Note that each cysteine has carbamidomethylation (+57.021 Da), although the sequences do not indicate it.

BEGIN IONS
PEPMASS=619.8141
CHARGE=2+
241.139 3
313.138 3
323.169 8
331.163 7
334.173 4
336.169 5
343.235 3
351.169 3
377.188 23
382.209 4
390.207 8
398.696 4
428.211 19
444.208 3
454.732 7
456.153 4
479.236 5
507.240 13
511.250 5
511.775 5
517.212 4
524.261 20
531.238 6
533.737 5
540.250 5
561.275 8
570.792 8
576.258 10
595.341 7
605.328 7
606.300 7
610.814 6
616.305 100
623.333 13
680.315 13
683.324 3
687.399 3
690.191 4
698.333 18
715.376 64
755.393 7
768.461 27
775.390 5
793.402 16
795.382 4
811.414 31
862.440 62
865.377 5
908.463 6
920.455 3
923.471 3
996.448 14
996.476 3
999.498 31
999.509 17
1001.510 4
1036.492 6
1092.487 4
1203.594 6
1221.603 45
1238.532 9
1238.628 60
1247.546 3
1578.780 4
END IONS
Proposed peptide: (+26)-VNHFVPEAGSR (75%)
Measured neutral mass: 1237.614 Da
Matched peaks:
377.19	b3
390.21	y4
507.24	b4-NH3
524.26	b4
605.33	b5-H2O
606.30	b5-NH3
610.81	precursor-H2O^2
616.31	y6
623.33	b5
698.33	y7-NH3
715.38	y7
862.44	y8
920.46	b8
999.50	y9
1238.63	precursor

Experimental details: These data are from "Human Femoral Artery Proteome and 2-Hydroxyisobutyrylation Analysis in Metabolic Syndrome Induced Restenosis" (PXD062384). organism=Homo sapiens. Digestion protease: trypsin. Instrument for these spectra: timsTOF Pro. The peak lists were processed by MaxQuant, which moves fragments of known charge to their 1+ m/z.